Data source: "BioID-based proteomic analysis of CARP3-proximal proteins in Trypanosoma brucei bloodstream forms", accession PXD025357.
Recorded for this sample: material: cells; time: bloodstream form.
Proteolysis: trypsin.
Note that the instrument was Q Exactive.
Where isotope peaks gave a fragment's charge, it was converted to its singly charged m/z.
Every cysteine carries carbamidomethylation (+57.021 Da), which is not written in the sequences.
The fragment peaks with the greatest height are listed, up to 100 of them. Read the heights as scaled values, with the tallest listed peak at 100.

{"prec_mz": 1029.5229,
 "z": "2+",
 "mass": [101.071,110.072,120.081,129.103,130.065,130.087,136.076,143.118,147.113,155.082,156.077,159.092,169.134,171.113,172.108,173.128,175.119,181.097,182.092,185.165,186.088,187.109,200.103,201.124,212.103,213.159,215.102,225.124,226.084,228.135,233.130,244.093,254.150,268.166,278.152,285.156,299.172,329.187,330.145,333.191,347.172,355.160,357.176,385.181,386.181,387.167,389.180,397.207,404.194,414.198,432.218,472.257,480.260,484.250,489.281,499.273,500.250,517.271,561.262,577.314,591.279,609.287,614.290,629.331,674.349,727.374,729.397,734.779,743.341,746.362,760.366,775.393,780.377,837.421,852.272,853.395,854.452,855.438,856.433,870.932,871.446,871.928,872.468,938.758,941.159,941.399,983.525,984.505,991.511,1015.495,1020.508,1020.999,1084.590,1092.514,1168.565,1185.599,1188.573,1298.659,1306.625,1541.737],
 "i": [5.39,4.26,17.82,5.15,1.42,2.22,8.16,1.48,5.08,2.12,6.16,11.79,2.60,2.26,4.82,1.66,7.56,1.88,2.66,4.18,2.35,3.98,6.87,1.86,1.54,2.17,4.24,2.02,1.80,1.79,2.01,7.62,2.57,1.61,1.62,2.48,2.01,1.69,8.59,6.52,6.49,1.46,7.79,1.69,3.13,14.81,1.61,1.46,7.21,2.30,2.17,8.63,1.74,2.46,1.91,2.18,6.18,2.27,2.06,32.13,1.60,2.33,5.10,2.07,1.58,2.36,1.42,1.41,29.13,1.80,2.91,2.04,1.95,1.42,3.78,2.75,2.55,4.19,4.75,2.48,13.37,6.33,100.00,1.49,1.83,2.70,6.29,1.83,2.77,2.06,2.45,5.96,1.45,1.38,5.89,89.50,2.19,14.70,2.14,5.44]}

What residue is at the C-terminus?
K = lysine.

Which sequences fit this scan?
  QAFGINELPSEPPTPFWK (99%)

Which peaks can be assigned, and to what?
872.468 is y7; 1185.599 is y10; 577.314 is y4; 743.341 is b7-NH3; 120.081 is Imm-F; 387.167 is b4-NH3; 1298.659 is y11; 159.092 is Imm-W; 330.145 is b3-NH3; 357.176 is internal INE; 244.093 is internal NE; 404.194 is b4; 200.103 is b2; 333.191 is y2; 347.172 is b3; 500.250 is b5-NH3; 1020.999 is parent-NH3++; 1168.565 is b11-H2O; 101.071 is a1; 129.103 is y1-H2O; 614.290 is b6-NH3; 147.113 is y1; 172.108 is a2; 856.433 is y15++; 855.438 is b8-H2O; 386.181 is b4-H2O; 760.366 is b7; 182.092 is b2-H2O; 854.452 is y7-H2O; 285.156 is internal GIN; 1020.508 is parent-H2O++; 609.287 is internal PSEPPT; 414.198 is internal GINE; 517.271 is b5; 171.113 is internal GI; 130.087 is y1-NH3; 499.273 is b5-H2O; 489.281 is a5; 226.084 is internal NE-H2O; 228.135 is internal IN; 480.260 is y3; 143.118 is internal GI-CO

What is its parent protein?
Probable calcium-transporting ATPase (TBA1, P35315), residues 40 to 57.

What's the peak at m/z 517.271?
The ion b5 accounts for m/z 517.271: the first 5 residues (QAFGI), charge 1+.